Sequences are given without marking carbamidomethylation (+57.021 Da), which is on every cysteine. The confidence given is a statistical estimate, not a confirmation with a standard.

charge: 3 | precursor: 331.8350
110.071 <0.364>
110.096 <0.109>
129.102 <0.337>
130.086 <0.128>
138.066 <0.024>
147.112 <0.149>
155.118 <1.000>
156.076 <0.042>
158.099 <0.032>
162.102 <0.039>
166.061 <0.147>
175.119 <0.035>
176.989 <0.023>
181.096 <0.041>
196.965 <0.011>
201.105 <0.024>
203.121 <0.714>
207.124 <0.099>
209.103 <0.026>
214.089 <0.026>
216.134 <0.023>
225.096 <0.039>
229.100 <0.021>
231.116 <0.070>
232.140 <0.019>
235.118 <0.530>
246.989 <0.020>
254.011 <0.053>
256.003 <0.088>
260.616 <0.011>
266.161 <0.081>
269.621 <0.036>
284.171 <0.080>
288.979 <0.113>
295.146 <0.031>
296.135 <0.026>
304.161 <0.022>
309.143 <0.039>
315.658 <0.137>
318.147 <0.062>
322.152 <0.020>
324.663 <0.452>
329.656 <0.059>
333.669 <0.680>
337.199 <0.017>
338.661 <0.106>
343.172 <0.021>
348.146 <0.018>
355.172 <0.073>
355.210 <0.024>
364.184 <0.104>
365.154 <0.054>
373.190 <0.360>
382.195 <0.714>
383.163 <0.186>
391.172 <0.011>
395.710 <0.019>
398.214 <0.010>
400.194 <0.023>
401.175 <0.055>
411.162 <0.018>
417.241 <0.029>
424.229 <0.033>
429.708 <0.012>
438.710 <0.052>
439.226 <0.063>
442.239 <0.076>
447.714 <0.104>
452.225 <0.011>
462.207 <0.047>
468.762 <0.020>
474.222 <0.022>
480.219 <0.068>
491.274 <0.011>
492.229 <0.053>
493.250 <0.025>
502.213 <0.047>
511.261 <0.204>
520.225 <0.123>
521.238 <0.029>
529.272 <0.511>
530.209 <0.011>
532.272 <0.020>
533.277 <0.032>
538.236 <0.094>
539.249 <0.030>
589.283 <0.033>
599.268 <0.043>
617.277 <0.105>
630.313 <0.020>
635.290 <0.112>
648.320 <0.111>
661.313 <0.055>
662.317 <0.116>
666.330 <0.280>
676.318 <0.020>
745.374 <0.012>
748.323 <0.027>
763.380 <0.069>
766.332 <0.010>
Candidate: VMPHSSAHK
Probability correct: 99%
PTMs: none
Theoretical neutral mass: 992.4862 Da
Precursor error: -3.0 ppm
Explained intensity: 64%
Backbone bonds with an ion: 8 of 8
Protein match: HLA class II histocompatibility antigen, DM beta chain (HLA-DMB, P28068)
Residues: 156-164
Ion assignments: imm H (110.07), y1-H2O (129.10), y1-NH3 (130.09), y1 (147.11), int(MP-CO) (201.11), a2 (203.12), int(PH-CO) (207.12), int(AH) (209.10), int(HS) (225.10), int(MP) (229.10), b2 (231.12), int(PH) (235.12), y2-H2O (266.16), y2 (284.17), int(SAH) (296.14), int(PHS) (322.15), y6-H2O++ (324.66), y6++ (333.67), y3-H2O (337.20), y3 (355.21), y7-H2O++ (373.19), y7++ (382.20), int(HSSA) (383.16), y4-H2O (424.23), y8-H2O++ (438.71), y4 (442.24), y8++ (447.71), int(PHSSA) (480.22), y5-H2O (511.26), y5 (529.27), int(PHSSAH) (617.28), y6-H2O (648.32), y6 (666.33), y7-H2O (745.37), y7 (763.38)

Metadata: Species of origin: Homo sapiens. Precursor fragmentation: HCD.